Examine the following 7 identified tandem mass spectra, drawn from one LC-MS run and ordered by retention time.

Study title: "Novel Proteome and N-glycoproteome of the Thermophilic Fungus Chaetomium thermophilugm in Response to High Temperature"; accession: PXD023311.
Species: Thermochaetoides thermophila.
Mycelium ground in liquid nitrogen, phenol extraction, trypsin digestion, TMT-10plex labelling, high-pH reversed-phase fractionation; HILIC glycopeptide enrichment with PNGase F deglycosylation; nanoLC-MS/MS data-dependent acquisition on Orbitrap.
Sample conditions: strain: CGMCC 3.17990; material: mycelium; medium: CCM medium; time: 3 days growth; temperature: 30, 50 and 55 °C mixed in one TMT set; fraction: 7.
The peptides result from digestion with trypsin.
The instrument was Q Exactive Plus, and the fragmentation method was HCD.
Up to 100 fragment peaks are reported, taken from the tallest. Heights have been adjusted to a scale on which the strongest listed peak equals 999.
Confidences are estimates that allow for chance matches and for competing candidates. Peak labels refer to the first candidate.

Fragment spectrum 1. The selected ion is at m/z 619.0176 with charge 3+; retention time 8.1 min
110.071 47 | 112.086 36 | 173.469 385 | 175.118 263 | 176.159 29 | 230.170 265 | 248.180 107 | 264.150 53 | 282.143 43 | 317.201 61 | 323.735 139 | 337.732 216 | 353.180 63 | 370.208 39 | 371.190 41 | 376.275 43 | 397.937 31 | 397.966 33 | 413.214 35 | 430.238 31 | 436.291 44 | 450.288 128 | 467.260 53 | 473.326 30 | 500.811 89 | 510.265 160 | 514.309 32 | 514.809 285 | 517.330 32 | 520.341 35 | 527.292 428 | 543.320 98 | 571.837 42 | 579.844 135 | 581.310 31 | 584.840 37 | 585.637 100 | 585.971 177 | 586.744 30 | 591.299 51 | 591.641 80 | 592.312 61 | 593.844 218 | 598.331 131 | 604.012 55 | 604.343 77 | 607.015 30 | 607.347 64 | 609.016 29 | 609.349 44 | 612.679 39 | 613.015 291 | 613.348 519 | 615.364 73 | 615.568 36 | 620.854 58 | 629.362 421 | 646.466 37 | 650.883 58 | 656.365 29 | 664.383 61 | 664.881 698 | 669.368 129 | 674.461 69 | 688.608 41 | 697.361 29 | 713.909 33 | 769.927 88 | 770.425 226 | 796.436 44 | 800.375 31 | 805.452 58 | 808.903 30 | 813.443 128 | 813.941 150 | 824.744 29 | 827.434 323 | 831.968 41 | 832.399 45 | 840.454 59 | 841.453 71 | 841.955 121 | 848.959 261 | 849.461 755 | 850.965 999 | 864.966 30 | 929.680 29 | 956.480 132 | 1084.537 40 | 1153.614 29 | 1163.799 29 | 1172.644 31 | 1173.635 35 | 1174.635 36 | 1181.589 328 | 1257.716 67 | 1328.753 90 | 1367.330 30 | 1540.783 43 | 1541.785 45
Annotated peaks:
664.88  b9^2
613.35  precursor-NH3^3
527.29  y5
629.36  b8^2
1181.59  y12
827.43  y9
613.02  precursor-H2O^3
514.81  b5^2
230.17  cleaved tag
175.12  y1
593.84  b7^2
337.73  b2^2
510.27  y5-NH3
956.48  y10
598.33  y6
669.37  y7
450.29  b4^2
543.32  b6^2
1328.75  b9
769.93  y13^2
674.46  b2
1257.72  b8
353.18  int APPS
317.20  b1
805.45  b12^2
620.85  b8-NH3^2
264.15  y5^2
591.30  y12^2
282.14  int PPS
831.97  b13-H2O^2
1084.54  y11
646.47  a2
584.84  b7-H2O^2
112.09  imm(R-NH3)
413.21  y4-NH3
430.24  y4
656.37  b9-NH3^2
Best match: [TMT6plex]-SK[TMT6plex]PQEGTAAPPSAR
Match confidence: 0.99
Measured neutral mass: 1854.031 Da

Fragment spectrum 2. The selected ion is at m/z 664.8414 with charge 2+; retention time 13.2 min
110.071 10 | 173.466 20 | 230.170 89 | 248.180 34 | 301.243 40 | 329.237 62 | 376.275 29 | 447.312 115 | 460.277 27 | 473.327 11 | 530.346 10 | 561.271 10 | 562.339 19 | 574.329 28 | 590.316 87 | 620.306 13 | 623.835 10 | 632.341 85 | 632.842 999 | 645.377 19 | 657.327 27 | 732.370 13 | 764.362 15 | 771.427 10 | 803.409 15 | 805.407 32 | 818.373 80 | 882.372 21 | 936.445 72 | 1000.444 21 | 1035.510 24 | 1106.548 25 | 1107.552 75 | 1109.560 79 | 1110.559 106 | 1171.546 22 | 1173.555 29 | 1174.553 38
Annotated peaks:
632.84  precursor-CH4SO^2
447.31  y2
230.17  cleaved tag
818.37  b5-CH4SO
936.45  y6-CH4SO
329.24  b1
301.24  a1
805.41  y5-CH4SO
376.28  y1
460.28  b2
1000.44  y6
882.37  b5
645.38  y4-CH4SO
562.34  y3
620.31  b3
Best match: [TMT6plex]-VMC[Carbamidomethyl]M[Oxidation]DAK[TMT6plex]
Match confidence: 0.90
Measured neutral mass: 1327.668 Da

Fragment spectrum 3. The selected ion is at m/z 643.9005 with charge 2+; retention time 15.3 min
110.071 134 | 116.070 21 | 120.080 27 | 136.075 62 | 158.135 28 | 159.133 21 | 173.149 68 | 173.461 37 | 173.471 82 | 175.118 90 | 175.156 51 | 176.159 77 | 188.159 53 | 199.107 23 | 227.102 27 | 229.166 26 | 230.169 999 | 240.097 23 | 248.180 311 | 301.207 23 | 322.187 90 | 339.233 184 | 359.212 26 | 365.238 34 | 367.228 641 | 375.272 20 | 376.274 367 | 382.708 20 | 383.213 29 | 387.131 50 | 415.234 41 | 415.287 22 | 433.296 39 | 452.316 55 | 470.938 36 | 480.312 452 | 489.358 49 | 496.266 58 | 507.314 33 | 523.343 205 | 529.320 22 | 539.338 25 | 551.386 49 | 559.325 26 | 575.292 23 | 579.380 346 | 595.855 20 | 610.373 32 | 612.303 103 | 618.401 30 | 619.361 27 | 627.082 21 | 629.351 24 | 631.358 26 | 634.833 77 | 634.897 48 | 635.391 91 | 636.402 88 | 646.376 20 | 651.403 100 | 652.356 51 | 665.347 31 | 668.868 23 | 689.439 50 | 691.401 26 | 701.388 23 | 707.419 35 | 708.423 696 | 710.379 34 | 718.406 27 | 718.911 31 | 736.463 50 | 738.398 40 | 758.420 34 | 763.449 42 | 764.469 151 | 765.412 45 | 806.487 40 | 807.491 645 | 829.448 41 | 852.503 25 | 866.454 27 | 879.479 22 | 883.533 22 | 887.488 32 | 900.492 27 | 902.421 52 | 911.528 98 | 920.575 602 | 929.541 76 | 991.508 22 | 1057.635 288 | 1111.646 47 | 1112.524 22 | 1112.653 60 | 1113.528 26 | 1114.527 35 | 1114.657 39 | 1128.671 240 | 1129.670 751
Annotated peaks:
230.17  cleaved tag
708.42  y4
807.49  y5
367.23  b1
920.58  y6
480.31  b2
376.27  y1
579.38  b3
523.34  y2
339.23  a1
110.07  imm(H)
651.40  y3
911.53  b6
635.39  precursor-NH3^2
636.40  b4
452.32  a2
551.39  a3
634.90  precursor-H2O^2
120.08  imm(F)
691.40  y4-NH3
883.53  a6
Best match: [TMT6plex]-HLVGQFK[TMT6plex]
Match confidence: 0.99
Measured neutral mass: 1285.786 Da

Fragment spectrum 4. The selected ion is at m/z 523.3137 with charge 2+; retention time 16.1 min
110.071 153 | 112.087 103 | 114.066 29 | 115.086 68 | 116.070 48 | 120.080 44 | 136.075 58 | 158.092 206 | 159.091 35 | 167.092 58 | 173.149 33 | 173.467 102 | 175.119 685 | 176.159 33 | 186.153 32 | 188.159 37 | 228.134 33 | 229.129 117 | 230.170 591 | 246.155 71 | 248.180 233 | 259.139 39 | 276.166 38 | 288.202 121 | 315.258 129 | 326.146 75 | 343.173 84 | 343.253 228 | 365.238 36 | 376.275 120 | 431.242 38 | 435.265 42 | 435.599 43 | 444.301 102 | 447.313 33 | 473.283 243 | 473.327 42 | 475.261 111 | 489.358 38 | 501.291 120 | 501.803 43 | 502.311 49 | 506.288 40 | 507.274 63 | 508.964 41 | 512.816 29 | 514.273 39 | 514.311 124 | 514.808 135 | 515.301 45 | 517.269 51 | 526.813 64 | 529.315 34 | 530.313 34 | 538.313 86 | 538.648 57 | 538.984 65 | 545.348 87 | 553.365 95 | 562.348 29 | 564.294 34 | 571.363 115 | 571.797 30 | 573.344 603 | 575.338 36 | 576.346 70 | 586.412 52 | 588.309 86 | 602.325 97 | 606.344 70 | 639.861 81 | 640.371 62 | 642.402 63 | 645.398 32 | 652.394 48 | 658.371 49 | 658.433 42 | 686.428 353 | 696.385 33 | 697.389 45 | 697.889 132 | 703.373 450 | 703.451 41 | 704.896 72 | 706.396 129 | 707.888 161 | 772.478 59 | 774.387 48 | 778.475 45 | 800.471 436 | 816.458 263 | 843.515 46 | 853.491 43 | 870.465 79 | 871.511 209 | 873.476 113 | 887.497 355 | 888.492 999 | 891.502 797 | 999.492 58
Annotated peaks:
175.12  y1
573.34  b3
230.17  cleaved tag
703.37  y6
800.47  b5
686.43  b4
473.28  y4
343.25  b1
871.51  b6
158.09  y1-NH3
514.81  precursor-H2O^2 iso1
315.26  a1
514.31  precursor-H2O^2
229.13  y2-NH3
112.09  imm(R-NH3)
444.30  b2
602.33  y5
545.35  a3
343.17  y3-NH3
246.16  y2
772.48  a5
843.52  a6
853.49  b6-H2O
658.43  a4
Best match: [TMT6plex]-LTELNAR
Match confidence: 0.99
Measured neutral mass: 1044.613 Da

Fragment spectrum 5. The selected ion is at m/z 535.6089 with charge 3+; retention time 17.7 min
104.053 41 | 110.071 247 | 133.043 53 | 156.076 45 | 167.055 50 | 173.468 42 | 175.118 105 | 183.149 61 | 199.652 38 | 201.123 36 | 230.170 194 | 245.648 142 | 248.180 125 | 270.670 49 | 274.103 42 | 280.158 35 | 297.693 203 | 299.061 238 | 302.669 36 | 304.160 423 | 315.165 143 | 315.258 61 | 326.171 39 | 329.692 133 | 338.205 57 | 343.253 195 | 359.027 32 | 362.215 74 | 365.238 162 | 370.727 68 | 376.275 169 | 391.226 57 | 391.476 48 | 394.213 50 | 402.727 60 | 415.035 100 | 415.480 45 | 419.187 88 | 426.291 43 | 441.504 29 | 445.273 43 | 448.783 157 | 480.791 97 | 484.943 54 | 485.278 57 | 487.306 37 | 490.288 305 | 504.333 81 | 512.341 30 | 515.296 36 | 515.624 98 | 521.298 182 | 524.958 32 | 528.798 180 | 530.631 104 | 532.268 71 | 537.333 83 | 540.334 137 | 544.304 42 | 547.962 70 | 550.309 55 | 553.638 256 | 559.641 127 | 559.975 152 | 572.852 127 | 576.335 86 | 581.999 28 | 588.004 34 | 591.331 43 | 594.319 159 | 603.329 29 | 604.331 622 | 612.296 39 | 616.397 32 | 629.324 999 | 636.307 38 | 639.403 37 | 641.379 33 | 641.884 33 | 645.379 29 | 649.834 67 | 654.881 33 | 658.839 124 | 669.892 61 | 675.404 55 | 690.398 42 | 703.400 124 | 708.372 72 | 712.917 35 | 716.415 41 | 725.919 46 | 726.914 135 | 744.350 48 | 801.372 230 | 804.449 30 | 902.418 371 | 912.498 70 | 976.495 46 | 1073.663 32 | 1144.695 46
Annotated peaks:
629.32  y5
604.33  b3
304.16  y2
902.42  y8
490.29  b2
801.37  y7
343.25  b1
230.17  cleaved tag
315.17  y5^2
540.33  b3-CH4SO
703.40  b4
175.12  y1
419.19  y3
576.34  a3
532.27  y4
912.50  b7-CH4SO
315.26  a1
675.40  a4
744.35  y6
976.50  b7
426.29  b2-CH4SO
274.10  int TGD
104.05  imm(M)
326.17  int DPI
612.30  y5-NH3
639.40  b4-CH4SO
804.45  b5
Best match: [TMT6plex]-IM[Oxidation]NVTGDPIDER
Match confidence: 0.99
Measured neutral mass: 1603.805 Da

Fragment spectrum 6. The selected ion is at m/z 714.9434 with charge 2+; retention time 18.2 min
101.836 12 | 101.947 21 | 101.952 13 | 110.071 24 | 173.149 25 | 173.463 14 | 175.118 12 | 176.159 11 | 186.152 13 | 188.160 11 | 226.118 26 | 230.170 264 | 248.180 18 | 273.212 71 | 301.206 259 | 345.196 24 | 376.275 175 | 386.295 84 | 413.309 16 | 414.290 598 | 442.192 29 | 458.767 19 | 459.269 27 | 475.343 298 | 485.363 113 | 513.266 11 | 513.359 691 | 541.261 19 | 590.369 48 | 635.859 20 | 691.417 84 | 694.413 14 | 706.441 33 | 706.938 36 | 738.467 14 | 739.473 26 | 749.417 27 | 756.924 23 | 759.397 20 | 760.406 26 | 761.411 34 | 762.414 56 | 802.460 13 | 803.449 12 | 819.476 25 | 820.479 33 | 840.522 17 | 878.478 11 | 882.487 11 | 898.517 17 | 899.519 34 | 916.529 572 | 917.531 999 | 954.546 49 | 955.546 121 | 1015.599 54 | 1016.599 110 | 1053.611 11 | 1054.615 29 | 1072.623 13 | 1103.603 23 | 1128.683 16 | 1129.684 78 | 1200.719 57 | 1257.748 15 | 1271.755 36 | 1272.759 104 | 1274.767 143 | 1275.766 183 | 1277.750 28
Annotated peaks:
513.36  b3
414.29  b2
916.53  y6
475.34  y2
230.17  cleaved tag
301.21  b1
376.28  y1
485.36  a3
386.30  a2
691.42  y4
273.21  a1
1015.60  y7
954.55  b7
590.37  y3
442.19  int PQTD
226.12  int PQ
819.48  y5
541.26  int PQTDV
458.77  y6^2
898.52  y6-H2O
1128.68  y8
738.47  b5
1053.61  b8
Best match: [TMT6plex]-ALVPQTDVK[TMT6plex]
Match confidence: 0.99
Measured neutral mass: 1427.872 Da

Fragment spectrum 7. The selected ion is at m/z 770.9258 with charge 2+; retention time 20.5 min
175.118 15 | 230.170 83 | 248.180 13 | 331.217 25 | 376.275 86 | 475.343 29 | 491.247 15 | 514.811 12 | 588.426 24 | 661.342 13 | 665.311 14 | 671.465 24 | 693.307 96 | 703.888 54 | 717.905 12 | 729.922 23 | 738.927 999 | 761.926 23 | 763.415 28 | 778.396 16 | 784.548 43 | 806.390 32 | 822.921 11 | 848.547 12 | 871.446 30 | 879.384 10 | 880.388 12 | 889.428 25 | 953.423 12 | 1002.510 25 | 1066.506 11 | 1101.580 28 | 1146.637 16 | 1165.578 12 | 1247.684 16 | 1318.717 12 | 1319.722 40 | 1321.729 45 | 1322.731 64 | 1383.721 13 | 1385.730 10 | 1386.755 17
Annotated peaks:
738.93  precursor-CH4SO^2
693.31  b4
376.28  y1
230.17  cleaved tag
784.55  y5-CH4SO
806.39  b5
475.34  y2
1101.58  b8-CH4SO
889.43  b6-CH4SO
331.22  b1
1002.51  b7-CH4SO
671.47  y4-CH4SO
588.43  y3
761.93  precursor-H2O^2
1146.64  y8-CH4SO
778.40  a5
491.25  b2
665.31  a4
1165.58  b8
848.55  y5
953.42  b6
1066.51  b7
Best match: [TMT6plex]-TC[Carbamidomethyl]SDLM[Oxidation]LVK[TMT6plex]
Match confidence: 0.99
Measured neutral mass: 1539.837 Da